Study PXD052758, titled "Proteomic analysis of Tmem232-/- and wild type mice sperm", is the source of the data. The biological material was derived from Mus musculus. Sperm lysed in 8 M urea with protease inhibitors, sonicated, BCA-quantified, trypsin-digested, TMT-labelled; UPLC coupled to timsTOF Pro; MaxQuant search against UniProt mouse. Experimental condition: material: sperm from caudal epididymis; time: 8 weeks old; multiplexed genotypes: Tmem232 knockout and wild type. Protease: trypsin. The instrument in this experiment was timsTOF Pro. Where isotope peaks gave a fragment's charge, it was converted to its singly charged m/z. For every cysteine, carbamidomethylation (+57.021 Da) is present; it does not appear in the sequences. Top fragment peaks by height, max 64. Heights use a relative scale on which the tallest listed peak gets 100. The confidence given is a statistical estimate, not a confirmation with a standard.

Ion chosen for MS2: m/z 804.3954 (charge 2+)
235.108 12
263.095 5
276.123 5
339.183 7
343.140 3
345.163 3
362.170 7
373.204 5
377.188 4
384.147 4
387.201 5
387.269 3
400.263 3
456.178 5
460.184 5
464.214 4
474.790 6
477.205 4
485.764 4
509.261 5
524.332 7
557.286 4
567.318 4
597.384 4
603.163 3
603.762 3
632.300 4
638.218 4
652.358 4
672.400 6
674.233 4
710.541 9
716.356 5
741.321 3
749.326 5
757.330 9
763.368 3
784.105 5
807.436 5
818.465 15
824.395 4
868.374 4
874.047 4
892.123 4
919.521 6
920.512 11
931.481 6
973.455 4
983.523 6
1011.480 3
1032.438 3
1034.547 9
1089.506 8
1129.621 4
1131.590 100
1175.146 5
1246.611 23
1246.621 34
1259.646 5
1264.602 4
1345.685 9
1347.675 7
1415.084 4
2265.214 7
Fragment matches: y3 387.27 | y4 524.33 | y6 818.47 | y7 919.52 | y8 1034.55 | y9 1131.59 | y10 1246.62 | y11 1345.69 | b3 362.17 | b4 477.21 | y8-NH3^2 509.26 | y9-H2O^2 557.29 | a2 235.11
Ranked matches:
  DFVDPDTFFHVLR (0.99)
Chemical formula: C76H106N18O21 | Backbone bonds with an ion: 8 of 12 | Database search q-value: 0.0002 | Residues whose order the peaks leave open: D1-F2, V11-R13